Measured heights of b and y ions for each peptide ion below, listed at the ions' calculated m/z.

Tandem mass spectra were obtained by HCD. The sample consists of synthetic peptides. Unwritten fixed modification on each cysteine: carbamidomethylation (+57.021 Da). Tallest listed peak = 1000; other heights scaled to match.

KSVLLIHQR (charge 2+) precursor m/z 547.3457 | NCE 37
175.119 (I=539) [y1]
216.134 (I=180) [b2]
303.178 (I=154) [y2]
315.203 (I=77) [b3]
333.706 (I=51) [y5++]
390.248 (I=51) [y6++]
440.236 (I=462) [y3]
541.371 (I=77) [b5]
553.320 (I=616) [y4]
666.405 (I=821) [y5]
779.489 (I=718) [y6]
791.514 (I=51) [b7]
878.557 (I=513) [y7]
965.589 (I=1000) [y8]

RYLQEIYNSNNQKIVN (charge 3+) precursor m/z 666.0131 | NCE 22
133.061 (I=589) [y1]
232.129 (I=322) [y2]
345.682 (I=71) [b5++]
402.224 (I=71) [b6++]
433.256 (I=36) [b3]
458.746 (I=36) [y8++]
473.308 (I=36) [y4]
483.756 (I=89) [b7++]
515.767 (I=18) [y9++]
540.777 (I=54) [b8++]
561.314 (I=36) [b4]
584.293 (I=71) [b9++]
597.299 (I=36) [y10++]
601.367 (I=18) [y5]
690.357 (I=214) [b5]
698.336 (I=18) [b11++]
715.410 (I=54) [y6]
762.365 (I=125) [b12++]
803.441 (I=303) [b6]
826.413 (I=303) [b13++]
829.453 (I=54) [y7]
882.955 (I=1000) [b14++]
916.485 (I=71) [y8]
932.489 (I=857) [b15++]
966.504 (I=143) [b7]
1030.528 (I=71) [y9]
1080.547 (I=71) [b8]
1167.579 (I=36) [b9]
1193.591 (I=36) [y10]

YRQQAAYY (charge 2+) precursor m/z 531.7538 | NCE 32
182.081 (I=480) [y1]
288.648 (I=40) [b4++]
320.172 (I=50) [b2]
324.167 (I=80) [b5++]
345.145 (I=270) [y2]
359.685 (I=20) [b6++]
448.230 (I=40) [b3]
576.289 (I=120) [b4]
647.326 (I=310) [b5]
718.363 (I=1000) [b6]
881.426 (I=350) [b7]
899.437 (I=10) [y7]

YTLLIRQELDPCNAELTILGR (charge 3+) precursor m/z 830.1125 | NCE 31
175.119 (I=100) [y1]
232.140 (I=120) [y2]
265.118 (I=130) [b2]
345.224 (I=150) [y3]
378.202 (I=70) [b3]
458.309 (I=120) [y4]
491.286 (I=50) [b4]
559.356 (I=350) [y5]
573.800 (I=20) [y10++]
622.327 (I=360) [y11++]
623.346 (I=40) [b10++]
672.440 (I=400) [y6]
760.472 (I=70) [b6]
801.483 (I=420) [y7]
844.427 (I=50) [b14++]
872.520 (I=280) [y8]
888.530 (I=30) [b7]
942.983 (I=120) [y16++]
986.563 (I=380) [y9]
999.525 (I=130) [y17++]
1017.573 (I=170) [b8]
1056.068 (I=130) [y18++]
1112.609 (I=210) [y19++]
1130.657 (I=150) [b9]
1146.594 (I=160) [y10]
1163.133 (I=50) [y20++]
1243.646 (I=440) [y11]
1245.684 (I=1000) [b10]
1358.673 (I=50) [y12]
1816.890 (I=10) [b15]

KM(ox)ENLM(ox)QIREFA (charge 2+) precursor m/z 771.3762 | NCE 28
237.123 (I=154) [y2]
276.138 (I=269) [b2]
405.180 (I=205) [b3]
519.223 (I=77) [b4]
522.267 (I=1000) [y4]
588.797 (I=180) [b9++]
632.307 (I=154) [b5]
635.351 (I=475) [y5]
653.318 (I=321) [b10++]
726.852 (I=590) [b11++]
907.401 (I=90) [b7]
910.445 (I=705) [y7]
1020.485 (I=154) [b8]
1023.529 (I=333) [y8]
1137.572 (I=333) [y9]
1266.615 (I=564) [y10]
1413.650 (I=141) [y11]

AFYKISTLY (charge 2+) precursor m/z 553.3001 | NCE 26
182.081 (I=1000) [y1]
219.113 (I=230) [b2]
295.165 (I=150) [y2]
382.176 (I=30) [b3]
396.213 (I=10) [y3]
406.221 (I=20) [b7++]
444.247 (I=20) [y7++]
510.271 (I=30) [b4]
517.781 (I=30) [y8++]
596.329 (I=20) [y5]
623.355 (I=90) [b5]
710.387 (I=60) [b6]
724.424 (I=130) [y6]
811.435 (I=350) [b7]
887.487 (I=570) [y7]
924.519 (I=430) [b8]
1034.556 (I=20) [y8]

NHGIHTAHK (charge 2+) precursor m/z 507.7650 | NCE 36
147.113 (I=580) [y1]
252.109 (I=1000) [b2]
284.172 (I=410) [y2]
309.131 (I=390) [b3]
355.209 (I=160) [y3]
422.215 (I=190) [b4]
434.712 (I=30) [b8++]
450.744 (I=220) [y8++]
456.257 (I=260) [y4]
559.274 (I=100) [b5]
593.315 (I=260) [y5]
660.321 (I=80) [b6]
706.399 (I=80) [y6]
731.358 (I=120) [b7]
763.421 (I=650) [y7]
868.417 (I=30) [b8]